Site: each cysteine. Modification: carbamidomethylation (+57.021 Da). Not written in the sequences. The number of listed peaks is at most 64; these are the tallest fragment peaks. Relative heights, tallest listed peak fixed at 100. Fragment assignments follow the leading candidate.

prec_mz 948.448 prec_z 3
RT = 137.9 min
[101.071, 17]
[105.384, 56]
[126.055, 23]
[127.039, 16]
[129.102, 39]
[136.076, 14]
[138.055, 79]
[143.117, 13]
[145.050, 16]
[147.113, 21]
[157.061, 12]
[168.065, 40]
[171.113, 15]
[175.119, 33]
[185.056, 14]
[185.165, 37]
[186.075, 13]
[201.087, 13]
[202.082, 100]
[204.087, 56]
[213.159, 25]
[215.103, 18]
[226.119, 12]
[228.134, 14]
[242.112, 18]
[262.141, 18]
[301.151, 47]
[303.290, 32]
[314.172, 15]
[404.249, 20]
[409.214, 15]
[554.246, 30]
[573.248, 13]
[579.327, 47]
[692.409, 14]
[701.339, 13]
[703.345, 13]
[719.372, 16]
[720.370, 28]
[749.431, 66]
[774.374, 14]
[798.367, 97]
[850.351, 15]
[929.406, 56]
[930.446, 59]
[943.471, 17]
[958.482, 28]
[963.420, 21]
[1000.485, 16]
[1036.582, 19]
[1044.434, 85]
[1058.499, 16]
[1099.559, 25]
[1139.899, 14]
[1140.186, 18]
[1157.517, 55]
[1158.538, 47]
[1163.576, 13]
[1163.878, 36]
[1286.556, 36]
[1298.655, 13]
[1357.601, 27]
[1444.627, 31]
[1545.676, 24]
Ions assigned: 147.113 y1, 262.141 y2, 554.246 y4, 798.367 y6, 929.406 y7, 1044.434 y8, 1157.517 y9, 1286.556 y10, 1357.601 y11, 1444.627 y12, 1545.676 y13, 215.103 b2, 573.248 b5, 701.339 b6, 943.471 b8, 1000.485 b9, 1099.559 b10, 1298.655 b13, 129.102 y1-H2O, 228.134 int(VGA), 301.151 int(GAAT), 314.172 int(AEL), 136.076 Imm-Y
Best candidate: VDDKDKIEGVGAATSAELDMPFYEDK (confidence 99%)
Modifications: none; Calculated mass: 2842.3219 Da; Cleavages seen: 17 of 25; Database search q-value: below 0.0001; Protein: Microtubule-associated protein 2 (MAP2, P11137); Protein's organism: Homo sapiens; Measured neutral mass: 2842.322 Da; Stretches of unproven order: V1-D2, D3-D5, I7-E8, G11-A13, P21-F22, Y23-E24

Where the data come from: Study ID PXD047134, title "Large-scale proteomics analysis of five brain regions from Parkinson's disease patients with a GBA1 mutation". Sample: Homo sapiens. The sample: material: brain tissue; clinical group: control. The digest was prepared with trypsin. The measurements used Q Exactive HF as the mass spectrometer and HCD for fragmentation.